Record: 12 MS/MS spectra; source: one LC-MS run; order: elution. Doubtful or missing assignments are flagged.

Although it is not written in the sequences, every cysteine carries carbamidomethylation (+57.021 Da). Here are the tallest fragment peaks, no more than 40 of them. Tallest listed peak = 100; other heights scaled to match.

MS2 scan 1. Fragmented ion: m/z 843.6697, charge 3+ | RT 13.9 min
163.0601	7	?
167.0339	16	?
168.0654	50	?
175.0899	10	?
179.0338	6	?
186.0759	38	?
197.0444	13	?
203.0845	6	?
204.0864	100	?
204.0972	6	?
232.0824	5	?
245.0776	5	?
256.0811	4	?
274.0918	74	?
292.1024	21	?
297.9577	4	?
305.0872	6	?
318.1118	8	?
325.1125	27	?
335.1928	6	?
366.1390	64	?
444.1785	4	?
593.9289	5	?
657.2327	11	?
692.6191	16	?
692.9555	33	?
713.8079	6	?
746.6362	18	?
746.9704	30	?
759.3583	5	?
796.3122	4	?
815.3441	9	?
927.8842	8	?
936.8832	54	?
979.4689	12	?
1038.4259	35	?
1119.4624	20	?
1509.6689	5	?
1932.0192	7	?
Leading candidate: no reliable match

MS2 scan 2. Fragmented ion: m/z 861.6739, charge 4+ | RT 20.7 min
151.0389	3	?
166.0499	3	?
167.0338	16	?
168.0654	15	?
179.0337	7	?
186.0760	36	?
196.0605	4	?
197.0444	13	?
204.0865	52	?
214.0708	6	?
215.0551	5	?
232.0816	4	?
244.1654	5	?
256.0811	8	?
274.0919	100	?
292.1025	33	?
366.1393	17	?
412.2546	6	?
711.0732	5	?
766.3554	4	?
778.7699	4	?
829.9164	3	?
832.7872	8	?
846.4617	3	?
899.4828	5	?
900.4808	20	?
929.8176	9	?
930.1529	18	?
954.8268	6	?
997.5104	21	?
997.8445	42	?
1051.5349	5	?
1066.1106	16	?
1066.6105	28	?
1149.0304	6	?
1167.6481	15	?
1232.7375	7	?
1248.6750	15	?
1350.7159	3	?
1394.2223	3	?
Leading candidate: not identified

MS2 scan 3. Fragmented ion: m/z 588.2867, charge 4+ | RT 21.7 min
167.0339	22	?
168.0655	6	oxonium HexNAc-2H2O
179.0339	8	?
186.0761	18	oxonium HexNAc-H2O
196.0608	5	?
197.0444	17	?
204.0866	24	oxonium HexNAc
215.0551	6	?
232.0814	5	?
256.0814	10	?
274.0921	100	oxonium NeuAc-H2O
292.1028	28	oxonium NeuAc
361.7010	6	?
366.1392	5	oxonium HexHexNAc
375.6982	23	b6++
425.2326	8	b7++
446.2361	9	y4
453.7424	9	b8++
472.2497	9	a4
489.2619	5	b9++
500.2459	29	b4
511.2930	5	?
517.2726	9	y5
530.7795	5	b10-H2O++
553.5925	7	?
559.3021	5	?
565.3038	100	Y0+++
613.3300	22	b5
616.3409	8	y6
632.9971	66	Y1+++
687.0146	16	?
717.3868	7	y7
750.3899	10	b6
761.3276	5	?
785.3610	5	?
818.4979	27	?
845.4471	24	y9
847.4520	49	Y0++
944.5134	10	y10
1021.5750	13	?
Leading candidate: RVEDLHVGATVAPSSR with O-linked sugar of composition HexNAc1Hex1NeuAc1 (+656.228 Da) (unlocalised) - very likely, 90%

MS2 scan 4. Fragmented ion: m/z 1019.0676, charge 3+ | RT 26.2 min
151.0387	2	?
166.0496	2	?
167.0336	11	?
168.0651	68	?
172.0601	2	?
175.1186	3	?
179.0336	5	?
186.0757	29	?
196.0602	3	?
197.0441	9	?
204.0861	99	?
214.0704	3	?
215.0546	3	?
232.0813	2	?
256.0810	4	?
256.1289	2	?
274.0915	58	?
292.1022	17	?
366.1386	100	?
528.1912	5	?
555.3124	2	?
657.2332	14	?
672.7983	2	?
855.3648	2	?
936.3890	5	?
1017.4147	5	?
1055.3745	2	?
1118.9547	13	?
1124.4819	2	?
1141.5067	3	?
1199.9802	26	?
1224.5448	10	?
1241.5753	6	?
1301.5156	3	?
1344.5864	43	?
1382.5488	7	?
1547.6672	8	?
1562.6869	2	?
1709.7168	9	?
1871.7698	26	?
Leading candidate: no reliable match

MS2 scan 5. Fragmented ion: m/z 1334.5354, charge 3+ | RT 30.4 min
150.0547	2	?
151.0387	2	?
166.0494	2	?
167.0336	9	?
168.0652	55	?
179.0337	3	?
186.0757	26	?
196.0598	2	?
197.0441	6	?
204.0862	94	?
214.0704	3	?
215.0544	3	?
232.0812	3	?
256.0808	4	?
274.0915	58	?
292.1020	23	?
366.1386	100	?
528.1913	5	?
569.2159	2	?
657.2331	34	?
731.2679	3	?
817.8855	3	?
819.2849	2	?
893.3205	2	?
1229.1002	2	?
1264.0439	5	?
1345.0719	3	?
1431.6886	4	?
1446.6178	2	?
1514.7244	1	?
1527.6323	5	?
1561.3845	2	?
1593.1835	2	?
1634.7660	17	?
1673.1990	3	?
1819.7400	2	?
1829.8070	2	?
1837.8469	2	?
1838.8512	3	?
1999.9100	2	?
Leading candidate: unidentified

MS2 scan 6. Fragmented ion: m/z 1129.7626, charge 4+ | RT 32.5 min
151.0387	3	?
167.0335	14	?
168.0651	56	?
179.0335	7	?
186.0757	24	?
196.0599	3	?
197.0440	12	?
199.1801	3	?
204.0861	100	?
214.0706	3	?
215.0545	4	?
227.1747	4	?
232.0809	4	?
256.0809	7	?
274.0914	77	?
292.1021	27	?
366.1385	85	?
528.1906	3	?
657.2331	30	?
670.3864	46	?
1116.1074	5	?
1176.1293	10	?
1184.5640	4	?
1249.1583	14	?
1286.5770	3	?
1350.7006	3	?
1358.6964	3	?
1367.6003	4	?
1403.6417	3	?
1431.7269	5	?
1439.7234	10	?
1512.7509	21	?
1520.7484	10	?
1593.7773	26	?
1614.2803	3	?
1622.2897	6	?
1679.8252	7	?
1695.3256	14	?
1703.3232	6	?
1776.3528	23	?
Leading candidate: unknown

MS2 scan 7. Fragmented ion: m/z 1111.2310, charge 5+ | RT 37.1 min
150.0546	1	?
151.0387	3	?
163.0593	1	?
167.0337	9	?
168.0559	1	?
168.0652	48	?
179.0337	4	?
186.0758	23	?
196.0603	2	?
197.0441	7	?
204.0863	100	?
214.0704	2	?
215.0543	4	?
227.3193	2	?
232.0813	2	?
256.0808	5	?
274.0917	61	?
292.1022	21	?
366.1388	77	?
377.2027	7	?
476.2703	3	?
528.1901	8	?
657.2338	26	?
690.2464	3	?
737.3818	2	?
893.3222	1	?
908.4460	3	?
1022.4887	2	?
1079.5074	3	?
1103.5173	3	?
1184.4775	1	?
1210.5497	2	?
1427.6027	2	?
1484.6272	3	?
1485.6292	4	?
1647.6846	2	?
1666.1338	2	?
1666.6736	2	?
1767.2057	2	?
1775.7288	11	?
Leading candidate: no reliable match

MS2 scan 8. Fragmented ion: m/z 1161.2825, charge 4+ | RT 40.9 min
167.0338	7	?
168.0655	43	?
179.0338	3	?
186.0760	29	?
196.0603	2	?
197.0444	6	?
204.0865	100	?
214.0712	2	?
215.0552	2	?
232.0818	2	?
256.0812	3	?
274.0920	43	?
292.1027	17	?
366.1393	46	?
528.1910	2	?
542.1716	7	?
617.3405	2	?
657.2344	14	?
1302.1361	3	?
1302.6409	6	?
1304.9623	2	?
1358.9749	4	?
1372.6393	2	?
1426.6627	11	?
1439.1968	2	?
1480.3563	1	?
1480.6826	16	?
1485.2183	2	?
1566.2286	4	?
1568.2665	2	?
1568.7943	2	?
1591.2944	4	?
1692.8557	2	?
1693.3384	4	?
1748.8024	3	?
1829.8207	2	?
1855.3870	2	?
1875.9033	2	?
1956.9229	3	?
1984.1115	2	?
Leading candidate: none found

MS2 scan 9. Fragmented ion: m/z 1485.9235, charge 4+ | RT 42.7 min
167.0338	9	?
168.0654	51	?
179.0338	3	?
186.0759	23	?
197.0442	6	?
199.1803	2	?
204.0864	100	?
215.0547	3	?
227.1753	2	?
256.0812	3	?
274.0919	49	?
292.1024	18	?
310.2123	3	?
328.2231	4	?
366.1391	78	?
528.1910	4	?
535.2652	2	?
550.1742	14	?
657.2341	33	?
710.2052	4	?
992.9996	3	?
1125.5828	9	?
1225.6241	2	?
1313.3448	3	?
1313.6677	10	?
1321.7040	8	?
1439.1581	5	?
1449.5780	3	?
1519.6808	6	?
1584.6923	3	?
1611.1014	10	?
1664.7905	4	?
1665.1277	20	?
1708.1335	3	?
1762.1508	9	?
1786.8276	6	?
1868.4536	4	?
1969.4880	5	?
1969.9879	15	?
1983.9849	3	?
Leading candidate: unidentified

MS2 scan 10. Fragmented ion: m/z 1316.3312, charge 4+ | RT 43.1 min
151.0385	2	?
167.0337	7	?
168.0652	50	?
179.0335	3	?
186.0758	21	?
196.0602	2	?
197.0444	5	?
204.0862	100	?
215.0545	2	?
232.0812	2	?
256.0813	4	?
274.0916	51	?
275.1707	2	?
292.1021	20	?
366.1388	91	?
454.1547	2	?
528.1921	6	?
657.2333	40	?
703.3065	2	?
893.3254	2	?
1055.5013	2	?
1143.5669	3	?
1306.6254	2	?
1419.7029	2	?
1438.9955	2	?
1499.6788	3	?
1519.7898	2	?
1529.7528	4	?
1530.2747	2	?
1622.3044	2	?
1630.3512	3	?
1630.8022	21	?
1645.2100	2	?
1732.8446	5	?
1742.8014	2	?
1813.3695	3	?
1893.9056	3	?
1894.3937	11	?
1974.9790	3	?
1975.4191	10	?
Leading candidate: none found

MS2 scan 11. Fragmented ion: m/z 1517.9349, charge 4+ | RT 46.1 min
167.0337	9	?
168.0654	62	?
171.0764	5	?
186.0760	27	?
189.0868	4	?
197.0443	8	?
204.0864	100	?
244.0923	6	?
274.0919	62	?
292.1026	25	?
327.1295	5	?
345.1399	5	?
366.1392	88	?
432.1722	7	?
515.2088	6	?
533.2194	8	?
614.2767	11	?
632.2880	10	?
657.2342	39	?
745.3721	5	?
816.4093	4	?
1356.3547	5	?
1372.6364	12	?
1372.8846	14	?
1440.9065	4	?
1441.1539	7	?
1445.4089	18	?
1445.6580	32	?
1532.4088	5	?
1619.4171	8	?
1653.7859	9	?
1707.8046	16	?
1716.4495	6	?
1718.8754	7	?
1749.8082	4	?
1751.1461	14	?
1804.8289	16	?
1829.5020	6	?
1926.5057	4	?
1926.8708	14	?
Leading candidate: none found

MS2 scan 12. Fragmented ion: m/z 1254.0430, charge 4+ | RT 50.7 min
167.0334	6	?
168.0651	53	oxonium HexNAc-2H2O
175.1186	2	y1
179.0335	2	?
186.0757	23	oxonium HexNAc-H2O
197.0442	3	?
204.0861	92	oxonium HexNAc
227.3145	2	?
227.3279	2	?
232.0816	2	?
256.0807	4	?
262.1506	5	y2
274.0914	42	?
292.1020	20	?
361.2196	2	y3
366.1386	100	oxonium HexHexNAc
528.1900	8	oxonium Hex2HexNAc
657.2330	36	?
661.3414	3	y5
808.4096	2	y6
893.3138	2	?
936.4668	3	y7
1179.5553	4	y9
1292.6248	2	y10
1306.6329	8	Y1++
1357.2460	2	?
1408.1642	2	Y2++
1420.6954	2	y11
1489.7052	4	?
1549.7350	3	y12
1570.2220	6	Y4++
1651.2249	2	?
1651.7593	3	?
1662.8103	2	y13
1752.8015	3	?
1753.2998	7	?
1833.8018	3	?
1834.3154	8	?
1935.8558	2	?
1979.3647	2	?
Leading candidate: MLNTSSLLEQLNEQFNWVSR, glycosylated (about 2604 Da of glycan, composition uncertain) - very likely, 90%

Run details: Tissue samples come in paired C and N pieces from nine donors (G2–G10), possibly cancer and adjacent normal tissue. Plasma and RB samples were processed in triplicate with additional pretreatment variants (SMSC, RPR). Sample conditions: material: plasma. The enzyme used for digestion was trypsin. The method of fragmentation was HCD.